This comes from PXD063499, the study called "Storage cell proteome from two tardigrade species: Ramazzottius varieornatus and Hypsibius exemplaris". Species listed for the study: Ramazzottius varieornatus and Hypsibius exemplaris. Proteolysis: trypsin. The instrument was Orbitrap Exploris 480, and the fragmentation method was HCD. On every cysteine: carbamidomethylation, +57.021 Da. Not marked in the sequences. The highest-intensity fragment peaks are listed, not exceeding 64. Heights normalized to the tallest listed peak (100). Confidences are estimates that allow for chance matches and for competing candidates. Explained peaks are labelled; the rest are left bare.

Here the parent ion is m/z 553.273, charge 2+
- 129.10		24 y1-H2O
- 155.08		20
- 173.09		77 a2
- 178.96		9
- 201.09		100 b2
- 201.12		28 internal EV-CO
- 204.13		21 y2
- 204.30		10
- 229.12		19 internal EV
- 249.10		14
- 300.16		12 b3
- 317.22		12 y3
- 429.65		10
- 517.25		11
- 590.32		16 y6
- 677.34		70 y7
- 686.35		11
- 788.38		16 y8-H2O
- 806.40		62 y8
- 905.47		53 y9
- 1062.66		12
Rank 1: AEVESGSELGK (very strong, 99%)
Modifications: none
Backbone bonds with an ion: 6 of 10
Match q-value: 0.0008
Source protein: Adenylate kinase (BV898_02719, A0A1W0X6W7)
Organism: Hypsibius exemplaris
Order not shown by the fragments: A1-E2, G6-E8, G10-K11